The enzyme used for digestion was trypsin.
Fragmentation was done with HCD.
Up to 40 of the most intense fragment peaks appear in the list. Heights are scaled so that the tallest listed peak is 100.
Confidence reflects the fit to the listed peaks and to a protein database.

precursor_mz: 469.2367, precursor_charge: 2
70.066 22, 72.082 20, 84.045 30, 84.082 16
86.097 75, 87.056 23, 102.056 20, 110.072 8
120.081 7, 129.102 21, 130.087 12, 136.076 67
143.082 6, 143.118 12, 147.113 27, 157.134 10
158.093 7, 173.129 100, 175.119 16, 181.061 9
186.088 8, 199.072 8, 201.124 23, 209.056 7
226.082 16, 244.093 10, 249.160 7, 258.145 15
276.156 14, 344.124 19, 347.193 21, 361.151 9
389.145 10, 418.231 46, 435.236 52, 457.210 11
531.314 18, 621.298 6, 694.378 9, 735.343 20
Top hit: ENYLAAEK, probability 99%
Molecular formula: C41H64N10O15 | Calculated mass: 936.4553 Da | Mass error: +3.8 ppm | Explained intensity: 55% | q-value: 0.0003 | Stretches of unproven order: E1-N2
Peak assignments: 147.113 (y1), 276.156 (y2), 347.193 (y3), 418.231 (y4), 531.314 (y5), 694.378 (y6), 244.093 (b2), 129.102 (y1-H2O), 130.087 (y1-NH3), 258.145 (y2-H2O), 226.082 (b2-H2O), 389.145 (b3-H2O), 102.056 (a1), 143.082 (int AA), 84.045 (imm. E-H2O), 84.082 (imm. K-NH3), 86.097 (imm. L/I), 87.056 (imm. N), 136.076 (imm. Y)